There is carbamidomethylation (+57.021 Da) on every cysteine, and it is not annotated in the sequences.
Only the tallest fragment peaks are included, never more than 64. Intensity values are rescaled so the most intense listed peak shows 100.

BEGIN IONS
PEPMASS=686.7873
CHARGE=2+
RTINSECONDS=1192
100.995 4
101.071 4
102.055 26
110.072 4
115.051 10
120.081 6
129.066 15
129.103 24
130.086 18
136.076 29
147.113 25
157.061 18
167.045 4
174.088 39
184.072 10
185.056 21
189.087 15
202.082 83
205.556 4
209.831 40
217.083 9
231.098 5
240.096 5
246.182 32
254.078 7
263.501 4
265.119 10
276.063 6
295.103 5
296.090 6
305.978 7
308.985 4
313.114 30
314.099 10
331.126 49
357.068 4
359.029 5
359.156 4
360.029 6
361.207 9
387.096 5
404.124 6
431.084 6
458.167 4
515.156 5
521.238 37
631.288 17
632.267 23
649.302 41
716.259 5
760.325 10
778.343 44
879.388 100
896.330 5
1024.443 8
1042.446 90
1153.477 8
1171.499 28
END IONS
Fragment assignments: y1 at 147.113 | y2 at 246.182 | y3 at 361.207 | y4 at 521.238 | y5 at 649.302 | y6 at 778.343 | y7 at 879.388 | y8 at 1042.446 | y9 at 1171.499 | b2 at 202.082 | b3 at 331.126 | y1-H2O at 129.103 | y1-NH3 at 130.086 | y5-H2O at 631.288 | y5-NH3 at 632.267 | y6-H2O at 760.325 | y8-H2O at 1024.443 | y9-H2O at 1153.477 | b2-H2O at 184.072 | b2-NH3 at 185.056 | b3-H2O at 313.114 | b3-NH3 at 314.099 | a2 at 174.088 | internal SE-CO at 189.087 | internal SE at 217.083 | internal TE at 231.098 | internal YT at 265.119 | internal CD at 276.063 | internal TEQ at 359.156 | internal QCD at 404.124 | imm(Q) at 101.071 | imm(E) at 102.055 | imm(Y) at 136.076
Rank 1: NSEYTEQCDVK (prob. 0.99)
Monoisotopic mass: 1371.5613 Da
Backbone bonds with an ion: 9 of 10
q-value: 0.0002
Source protein: endopeptidase La (CD630_05640, Q189A7)
Protein positions: 483-493
Protein's organism: Clostridioides difficile
Measured neutral mass: 1371.560 Da
Stretches of unproven order: N1-S2

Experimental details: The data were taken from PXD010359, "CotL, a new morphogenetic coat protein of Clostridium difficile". Sample organism: Clostridioides difficile 630. Recorded for this sample: strain: 630; material: spores; extract: total spore proteins, urea 8 M. Enzyme: trypsin. Instrument: Q Exactive HF (fragmentation by HCD).